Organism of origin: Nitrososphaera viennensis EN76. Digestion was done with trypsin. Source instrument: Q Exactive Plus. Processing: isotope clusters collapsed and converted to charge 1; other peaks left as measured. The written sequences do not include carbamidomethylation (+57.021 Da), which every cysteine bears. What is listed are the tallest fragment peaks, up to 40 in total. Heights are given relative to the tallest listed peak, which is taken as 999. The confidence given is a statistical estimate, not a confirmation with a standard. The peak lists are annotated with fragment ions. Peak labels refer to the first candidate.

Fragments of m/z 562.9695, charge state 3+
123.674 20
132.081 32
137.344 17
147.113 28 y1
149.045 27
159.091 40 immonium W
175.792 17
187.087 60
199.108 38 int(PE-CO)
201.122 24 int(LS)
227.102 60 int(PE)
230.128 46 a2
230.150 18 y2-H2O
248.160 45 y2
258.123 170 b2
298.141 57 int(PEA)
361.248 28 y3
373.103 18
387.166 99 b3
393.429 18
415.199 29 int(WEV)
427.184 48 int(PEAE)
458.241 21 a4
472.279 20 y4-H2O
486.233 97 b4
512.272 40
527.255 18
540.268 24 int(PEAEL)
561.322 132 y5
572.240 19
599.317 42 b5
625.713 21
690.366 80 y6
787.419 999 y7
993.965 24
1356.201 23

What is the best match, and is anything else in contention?
- AWEVLSTLPEAELTK, 99%

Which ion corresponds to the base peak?
That's y7 at m/z 787.419, in other words the last 7 residues (PEAELTK), charge 1+.

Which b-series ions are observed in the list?
b2, b3, b4 and b5.